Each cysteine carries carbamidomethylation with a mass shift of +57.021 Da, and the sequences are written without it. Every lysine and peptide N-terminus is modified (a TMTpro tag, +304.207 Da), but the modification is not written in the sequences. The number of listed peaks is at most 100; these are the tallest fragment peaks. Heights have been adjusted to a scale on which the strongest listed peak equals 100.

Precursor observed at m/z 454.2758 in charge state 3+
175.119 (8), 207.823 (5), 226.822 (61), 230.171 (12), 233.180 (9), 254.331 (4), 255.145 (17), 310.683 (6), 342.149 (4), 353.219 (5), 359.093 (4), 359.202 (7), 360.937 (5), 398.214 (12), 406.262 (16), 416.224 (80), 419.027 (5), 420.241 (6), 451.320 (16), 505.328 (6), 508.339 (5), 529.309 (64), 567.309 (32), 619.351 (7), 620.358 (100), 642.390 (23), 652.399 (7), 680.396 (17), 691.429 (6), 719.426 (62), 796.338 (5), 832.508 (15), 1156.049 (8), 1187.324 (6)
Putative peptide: TVDVLIGSPR (0.99)
Modifications: only the fixed ones
Calculated monoisotopic mass: 1359.8047 Da
Error: +0.7 ppm
Matched intensity: 64%
Backbone bonds with an ion: 8 of 9
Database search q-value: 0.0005
From protein: HD-GYP domain-containing protein (Bd1822, Q6MM25)
Peak annotations: y1 175.119; y3 359.202; y4 416.224; y5 529.309; y6 642.390; b1 406.262; b2 505.328; b3 620.358; b4 719.426; b5 832.508; y2-NH3 255.145; y4-H2O 398.214; a4 691.429

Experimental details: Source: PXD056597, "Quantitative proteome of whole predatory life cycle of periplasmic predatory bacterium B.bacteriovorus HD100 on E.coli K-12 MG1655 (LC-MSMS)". The material is from Bdellovibrio bacteriovorus HD100. Sample conditions: strain: HD100 and K-12 MG1655; material: cell pellet; genotype: wild type; medium: Ca/HEPES buffer. Cleaved with trypsin. Mass spectrometer: Orbitrap Fusion Lumos.